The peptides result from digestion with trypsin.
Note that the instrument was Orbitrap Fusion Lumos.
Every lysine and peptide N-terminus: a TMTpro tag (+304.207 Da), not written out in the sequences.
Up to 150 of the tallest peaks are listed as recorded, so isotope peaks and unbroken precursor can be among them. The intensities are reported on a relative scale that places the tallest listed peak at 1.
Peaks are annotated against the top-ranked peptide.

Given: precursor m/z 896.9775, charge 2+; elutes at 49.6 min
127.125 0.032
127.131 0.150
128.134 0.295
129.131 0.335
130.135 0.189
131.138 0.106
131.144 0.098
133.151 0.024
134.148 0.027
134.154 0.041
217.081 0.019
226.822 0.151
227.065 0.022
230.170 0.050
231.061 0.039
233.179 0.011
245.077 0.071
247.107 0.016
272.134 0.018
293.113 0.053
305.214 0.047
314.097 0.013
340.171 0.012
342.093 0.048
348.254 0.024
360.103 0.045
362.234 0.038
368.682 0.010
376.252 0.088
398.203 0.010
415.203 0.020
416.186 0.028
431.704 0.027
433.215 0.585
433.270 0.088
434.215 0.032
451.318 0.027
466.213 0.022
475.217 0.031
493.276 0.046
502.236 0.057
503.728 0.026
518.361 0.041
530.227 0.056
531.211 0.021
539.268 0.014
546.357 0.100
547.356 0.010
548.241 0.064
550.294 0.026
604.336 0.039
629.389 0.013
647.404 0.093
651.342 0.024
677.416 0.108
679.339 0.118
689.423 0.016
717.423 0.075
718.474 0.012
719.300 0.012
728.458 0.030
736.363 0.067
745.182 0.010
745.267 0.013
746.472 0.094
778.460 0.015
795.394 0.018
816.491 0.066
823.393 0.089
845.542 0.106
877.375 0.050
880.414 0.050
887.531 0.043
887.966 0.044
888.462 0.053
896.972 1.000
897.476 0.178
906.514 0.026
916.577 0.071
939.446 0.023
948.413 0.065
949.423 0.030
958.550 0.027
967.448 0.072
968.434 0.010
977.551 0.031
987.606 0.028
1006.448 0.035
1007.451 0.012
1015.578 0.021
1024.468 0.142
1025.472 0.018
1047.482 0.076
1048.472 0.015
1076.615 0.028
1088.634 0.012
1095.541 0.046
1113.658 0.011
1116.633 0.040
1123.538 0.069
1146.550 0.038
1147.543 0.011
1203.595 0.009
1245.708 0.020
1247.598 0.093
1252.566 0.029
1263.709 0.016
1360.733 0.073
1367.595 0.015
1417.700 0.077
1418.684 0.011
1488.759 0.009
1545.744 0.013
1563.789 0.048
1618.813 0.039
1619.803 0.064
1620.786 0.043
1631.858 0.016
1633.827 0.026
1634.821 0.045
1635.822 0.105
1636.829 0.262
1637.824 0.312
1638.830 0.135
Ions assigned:
  127.125 reporter ion
  127.131 reporter ion
  128.134 reporter ion
  129.131 reporter ion
  130.135 reporter ion
  131.138 reporter ion
  131.144 reporter ion
  133.151 reporter ion
  134.148 reporter ion
  134.154 reporter ion
  272.134 y2-17
  305.214 tag ion
  348.254 a1
  376.252 b1
  415.203 y4-18
  416.186 y4-17
  433.215 y4
  433.270 b2
  434.215 y4 13C
  518.361 a3
  530.227 y5-18
  531.211 y5-17
  546.357 b3
  547.356 b3 13C
  548.241 y5
  629.389 b4-18
  647.404 b4
  718.474 a5
  719.300 y7
  728.458 b5-18
  746.472 b5
  845.542 b6
  877.375 y9
  887.966 precursor-18^2
  888.462 precursor-17^2
  896.972 precursor^2
  897.476 precursor^2 13C
  916.577 b7
  948.413 y10
  949.423 y10 13C
  987.606 b8
  1047.482 y11
  1113.658 b10-18
  1146.550 y12
  1245.708 b11
  1247.598 y13
  1360.733 b12
  1417.700 y15
First choice: AGITVVAASGNN(deam)GSNR
Certainty: 0.99
Could also be: none found
PTMs: deamidation on N12
Monoisotopic mass: 1791.9400 Da
Share of listed intensity explained: 58%
From protein: Serine protease, subtilase family (Bd2269, Q6MKV8)
Protein positions: 278-293
Organism: Bdellovibrio bacteriovorus
Precursor neutral mass: 1791.940 Da
Residues whose order the peaks leave open: G10-N11, G13-R16